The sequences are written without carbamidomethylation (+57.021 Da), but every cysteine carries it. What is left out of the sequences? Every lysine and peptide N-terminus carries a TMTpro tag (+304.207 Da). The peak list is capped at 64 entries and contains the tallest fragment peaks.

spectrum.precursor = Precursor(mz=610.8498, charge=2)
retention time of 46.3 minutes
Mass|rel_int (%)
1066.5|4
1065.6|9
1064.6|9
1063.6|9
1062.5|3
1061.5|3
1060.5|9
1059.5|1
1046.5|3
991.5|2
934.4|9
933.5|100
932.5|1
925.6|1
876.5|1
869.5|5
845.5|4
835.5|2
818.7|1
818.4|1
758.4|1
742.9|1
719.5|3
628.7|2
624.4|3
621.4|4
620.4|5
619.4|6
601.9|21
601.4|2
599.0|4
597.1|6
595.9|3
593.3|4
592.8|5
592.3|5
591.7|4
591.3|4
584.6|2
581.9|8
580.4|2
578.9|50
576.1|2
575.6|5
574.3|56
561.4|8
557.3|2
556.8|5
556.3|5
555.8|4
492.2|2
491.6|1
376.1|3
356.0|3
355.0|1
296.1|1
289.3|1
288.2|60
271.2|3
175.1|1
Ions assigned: 288.2 is y2+, 845.5 is y8+, 376.1 is b1+, 591.3 is b4+, 719.5 is b5+, 933.5 is b7+, 1046.5 is b8+, 271.2 is y2-NH3+, 601.9 is prec-H2O++, 934.4 is b7+ isotope
Likeliest peptide: ASGAQVDLR
Match confidence: confident, 99%
Formula: C45[13C]7H90N14[15N]2O17
Monoisotopic mass: 1219.6845 Da
Share of listed intensity explained: 43%
Backbone bonds with an ion: 5 of 8
Protein match: FAD-binding domain-containing protein (KY5_7557, A0A291QMA7)
Organism: Streptomyces formicae
Order not shown by the fragments: S2-A4, V6-D7

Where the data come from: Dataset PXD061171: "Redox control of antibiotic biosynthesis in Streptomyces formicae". The sample comes from Streptomyces formicae. Sample conditions: material: whole-cell biomass; medium: SFM agar; time: 5 days growth. The proteins were cleaved with trypsin. Spectra were acquired by CID fragmentation; the instrument was Orbitrap Eclipse. Fragment tolerance: 0.5 m/z.